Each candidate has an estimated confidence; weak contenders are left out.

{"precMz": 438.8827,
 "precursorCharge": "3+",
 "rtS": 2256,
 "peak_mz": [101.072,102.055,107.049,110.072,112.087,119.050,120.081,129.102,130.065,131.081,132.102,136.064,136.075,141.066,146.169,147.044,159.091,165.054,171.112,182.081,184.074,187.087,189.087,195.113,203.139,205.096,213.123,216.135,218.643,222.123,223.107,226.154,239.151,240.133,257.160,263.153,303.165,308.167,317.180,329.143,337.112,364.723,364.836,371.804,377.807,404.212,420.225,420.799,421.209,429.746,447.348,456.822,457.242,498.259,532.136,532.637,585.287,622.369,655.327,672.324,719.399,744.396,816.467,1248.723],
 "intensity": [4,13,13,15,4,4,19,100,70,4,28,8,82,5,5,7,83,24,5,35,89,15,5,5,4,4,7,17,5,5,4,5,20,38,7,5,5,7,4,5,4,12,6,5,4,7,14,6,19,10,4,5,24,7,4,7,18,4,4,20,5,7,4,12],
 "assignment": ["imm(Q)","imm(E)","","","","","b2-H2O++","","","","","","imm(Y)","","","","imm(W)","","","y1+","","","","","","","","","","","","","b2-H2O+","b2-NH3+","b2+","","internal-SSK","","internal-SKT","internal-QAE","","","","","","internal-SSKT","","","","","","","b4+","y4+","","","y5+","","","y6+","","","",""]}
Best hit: KQAEWSSKTSY
Posterior probability: 99%
Elemental formula: C58H87N15O20
Share of listed intensity explained: 39%
Cleavages seen: 6 of 10
Protein: Trichoplein keratin filament-binding protein (TCHP, Q9BT92)
Observed mass: 1313.626 Da
Order not shown by the fragments: K1-Q2, A3-E4, K8-S10

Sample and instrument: The specimen is from Homo sapiens. Experimental condition: extract: MHC class I immunoprecipitated peptides. The peptides were analyzed without enzymatic digestion. Measured on orbitrap.